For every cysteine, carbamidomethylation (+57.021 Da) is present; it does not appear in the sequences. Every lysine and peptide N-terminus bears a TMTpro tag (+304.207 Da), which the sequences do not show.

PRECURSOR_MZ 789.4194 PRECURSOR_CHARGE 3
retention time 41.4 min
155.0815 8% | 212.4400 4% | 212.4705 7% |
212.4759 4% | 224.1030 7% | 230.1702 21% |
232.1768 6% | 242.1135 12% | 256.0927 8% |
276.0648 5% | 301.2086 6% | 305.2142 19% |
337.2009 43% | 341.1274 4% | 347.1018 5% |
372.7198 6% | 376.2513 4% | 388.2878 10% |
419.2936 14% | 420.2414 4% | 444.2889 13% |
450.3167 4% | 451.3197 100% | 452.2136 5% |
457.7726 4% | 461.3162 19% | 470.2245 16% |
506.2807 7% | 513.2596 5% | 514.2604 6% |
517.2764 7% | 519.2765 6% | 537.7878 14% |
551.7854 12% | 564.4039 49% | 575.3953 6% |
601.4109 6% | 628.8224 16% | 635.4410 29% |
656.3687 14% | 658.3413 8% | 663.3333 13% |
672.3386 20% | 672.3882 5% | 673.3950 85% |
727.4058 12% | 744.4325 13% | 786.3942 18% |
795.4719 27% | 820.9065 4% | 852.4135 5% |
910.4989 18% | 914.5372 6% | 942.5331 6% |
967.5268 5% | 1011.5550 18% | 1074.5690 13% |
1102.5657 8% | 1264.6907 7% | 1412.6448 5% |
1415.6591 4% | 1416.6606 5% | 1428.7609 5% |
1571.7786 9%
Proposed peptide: RPDAPTCPGSLDCALK (confidence 99%)
Mods: only the fixed ones; Theoretical neutral mass: 2365.2379 Da; Mass error: -0.7 ppm; Intensity explained: 72%; Protein's organism: Rattus norvegicus; Order not fixed by the main ion series: P2-D3, P5-T6, P8-G9
Matched peaks: {"y1": 451.3197, "b3": 673.3950, "y2": 564.4039, "b3^2+": 337.2009, "y3": 635.4410, "y4": 795.4719, "b10^2+": 672.3386, "b1": 461.3162, "whole tag": 305.2142, "y5": 910.4989, "b12^2+": 786.3942, "int(PGSLD)": 470.2245, "b9^2+": 628.8224, "b3-NH3": 656.3687, "b10-H2O^2+": 663.3333, "a7": 1074.5690, "b4": 744.4325, "b4-NH3": 727.4058, "b7^2+": 551.7854, "int(PGS)": 242.1135, "b12": 1571.7786, "int(PG)": 155.0815, "b7": 1102.5657, "int(PGS-H2O)": 224.1030, "y9": 1264.6907, "b6": 942.5331, "b4^2+": 372.7198, "a6": 914.5372, "int(DCA)": 347.1018, "int(DC)": 276.0648}

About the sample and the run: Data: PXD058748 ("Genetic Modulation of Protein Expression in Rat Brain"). Derived from Rattus norvegicus. Sample details: material: whole brain. Digestion was done with trypsin. Note that the data were acquired on Orbitrap Fusion with HCD fragmentation.